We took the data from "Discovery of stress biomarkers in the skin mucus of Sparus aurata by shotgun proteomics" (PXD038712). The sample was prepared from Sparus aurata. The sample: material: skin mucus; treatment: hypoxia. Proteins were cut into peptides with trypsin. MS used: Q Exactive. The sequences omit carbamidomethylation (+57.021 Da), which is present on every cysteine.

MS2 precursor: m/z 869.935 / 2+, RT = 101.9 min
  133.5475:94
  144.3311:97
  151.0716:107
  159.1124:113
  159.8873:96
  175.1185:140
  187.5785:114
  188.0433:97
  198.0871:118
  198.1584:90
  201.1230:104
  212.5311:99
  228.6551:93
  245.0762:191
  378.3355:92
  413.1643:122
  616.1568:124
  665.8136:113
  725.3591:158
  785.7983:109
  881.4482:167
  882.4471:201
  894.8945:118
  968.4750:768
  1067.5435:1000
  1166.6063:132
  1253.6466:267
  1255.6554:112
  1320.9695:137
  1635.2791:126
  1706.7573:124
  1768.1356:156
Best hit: EDIQSVVSGVTTAYNR
Estimated probability: 0.99
Mods: none
Formula: C73H119N21O28
Intensity explained: 52%
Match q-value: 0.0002
Protein match: IQ motif containing GTPase activating protein 1 (IQGAP1, A0A671W2W0)
Species: Sparus aurata
Ions assigned: 175.1185: y1 | 201.1230: internal VT | 245.0762: b2 | 725.3591: y6 | 881.4482: y8 | 968.4750: y9 | 1067.5435: y10 | 1166.6063: y11 | 1253.6466: y12